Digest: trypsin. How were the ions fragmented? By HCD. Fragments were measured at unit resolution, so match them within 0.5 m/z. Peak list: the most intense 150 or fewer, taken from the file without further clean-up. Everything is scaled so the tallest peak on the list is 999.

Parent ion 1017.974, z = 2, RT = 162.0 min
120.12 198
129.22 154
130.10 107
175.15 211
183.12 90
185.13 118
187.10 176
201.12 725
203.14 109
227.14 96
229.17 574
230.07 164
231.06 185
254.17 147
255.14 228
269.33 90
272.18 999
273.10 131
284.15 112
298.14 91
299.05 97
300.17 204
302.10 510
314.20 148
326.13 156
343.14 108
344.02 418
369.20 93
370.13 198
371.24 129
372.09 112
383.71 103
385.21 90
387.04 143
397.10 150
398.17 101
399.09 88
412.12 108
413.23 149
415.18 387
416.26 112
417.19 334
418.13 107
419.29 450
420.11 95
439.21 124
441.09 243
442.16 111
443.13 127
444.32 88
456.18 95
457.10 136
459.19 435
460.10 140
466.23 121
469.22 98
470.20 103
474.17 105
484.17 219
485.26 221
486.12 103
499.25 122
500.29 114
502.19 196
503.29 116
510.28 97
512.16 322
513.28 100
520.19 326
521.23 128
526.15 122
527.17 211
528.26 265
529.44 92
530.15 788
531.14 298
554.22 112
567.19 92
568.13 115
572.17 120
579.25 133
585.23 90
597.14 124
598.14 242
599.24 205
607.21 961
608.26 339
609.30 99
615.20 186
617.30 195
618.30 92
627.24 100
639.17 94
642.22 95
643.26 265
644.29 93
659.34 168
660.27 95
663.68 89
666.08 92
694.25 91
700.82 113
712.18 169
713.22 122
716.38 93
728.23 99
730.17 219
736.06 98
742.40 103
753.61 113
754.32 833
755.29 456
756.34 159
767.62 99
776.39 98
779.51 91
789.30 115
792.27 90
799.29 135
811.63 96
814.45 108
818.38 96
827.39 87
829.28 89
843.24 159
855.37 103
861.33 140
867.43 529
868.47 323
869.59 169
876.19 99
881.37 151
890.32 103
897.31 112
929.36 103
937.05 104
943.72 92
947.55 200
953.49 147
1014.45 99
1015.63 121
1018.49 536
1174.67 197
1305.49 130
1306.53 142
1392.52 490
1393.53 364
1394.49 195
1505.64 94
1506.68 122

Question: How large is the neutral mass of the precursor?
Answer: In daltons, 2033.933, from (m/z − 1.00728) × 2.

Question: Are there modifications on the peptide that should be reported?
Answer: Yes. What should be reported: carbamidomethylation on C9.

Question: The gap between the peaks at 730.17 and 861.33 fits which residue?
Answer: They sit 131.16 apart, and that matches methionine (M) (residue mass 131.04).

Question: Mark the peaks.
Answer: immonium F (120.12), y1 (175.15), a2 (201.12), b2 (229.17), y2 (272.18), b3-H2O (326.13), b3 (344.02), y3 (419.29), y3 isotope (420.11), b4-H2O (441.09), b4 (459.19), b4 isotope (460.10), a5 or y4-H2O (502.19), b5-H2O (512.16), b5-H2O isotope (513.28), y4 (520.19), y4 isotope (521.23), b5 (530.15), b5 isotope (531.14), y5 (607.21), y5 isotope (608.26), a6 (615.20), b6 (643.26), b6 isotope (644.29), b7-H2O (712.18), b7 (730.17), y6 (754.32), y6 isotope (755.29), b8-H2O (843.24), b8 (861.33), y7 (867.43), y7 isotope (868.47), y8 (1014.45), y9 (1174.67), y10 (1305.49), y11 (1392.52), y11 isotope (1393.53), y12 (1505.64)

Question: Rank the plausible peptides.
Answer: DLDDALSMC[Carbamidomethyl]FLFSTFPR
P(correct): 99%
Could also be: n/a

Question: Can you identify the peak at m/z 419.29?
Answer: Peak at m/z 419.29, assigned y3: the last 3 residues (FPR), charge 1+.

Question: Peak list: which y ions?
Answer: y1, y2, y3, y4, y5, y6, y7, y8, y9, y10, y11 and y12.